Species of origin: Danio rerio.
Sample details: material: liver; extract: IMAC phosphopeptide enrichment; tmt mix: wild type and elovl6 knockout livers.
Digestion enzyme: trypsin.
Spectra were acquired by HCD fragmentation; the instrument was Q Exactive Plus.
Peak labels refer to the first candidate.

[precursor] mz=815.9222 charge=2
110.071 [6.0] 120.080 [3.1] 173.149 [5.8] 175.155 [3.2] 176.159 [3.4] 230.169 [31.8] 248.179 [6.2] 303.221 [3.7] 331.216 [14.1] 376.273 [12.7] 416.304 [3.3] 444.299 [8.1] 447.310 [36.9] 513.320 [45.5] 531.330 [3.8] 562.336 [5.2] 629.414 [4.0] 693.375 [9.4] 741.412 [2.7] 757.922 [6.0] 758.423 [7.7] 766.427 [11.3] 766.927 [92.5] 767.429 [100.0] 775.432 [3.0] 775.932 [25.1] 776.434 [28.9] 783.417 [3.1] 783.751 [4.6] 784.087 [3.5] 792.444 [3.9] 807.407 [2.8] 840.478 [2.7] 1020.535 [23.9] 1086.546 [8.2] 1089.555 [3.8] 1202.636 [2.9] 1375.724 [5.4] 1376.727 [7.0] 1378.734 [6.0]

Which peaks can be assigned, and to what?
  376.273 y1 +K[TMT6plex]
  447.310 y2 +A
  562.336 y3 +D
  693.375 y4 +M
  792.444 y5 +V
  1020.535 y7 +PM
  331.216 b1 +[TMT6plex]-T
  444.299 b2 +I
  1089.555 y8-H3PO4
  1202.636 y9-H3PO4
  513.320 b3-H3PO4
  741.412 b5-H3PO4
  840.478 b6-H3PO4
  1086.546 b8-H3PO4
  303.221 a1
  416.304 a2
  766.927 precursor-H3PO4²⁺
  807.407 precursor-NH3²⁺
  230.169 intact tag
  767.429 precursor-H3PO4²⁺ iso1

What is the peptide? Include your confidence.
1. [TMT6plex]-TIS[Phospho]PMVMDAK[TMT6plex] (confident, 99%)

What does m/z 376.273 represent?
m/z 376.273 is y1: the last residue (K), charge 1+.

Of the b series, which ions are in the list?
b1 and b2.

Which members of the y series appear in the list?
y1, y2, y3, y4, y5 and y7.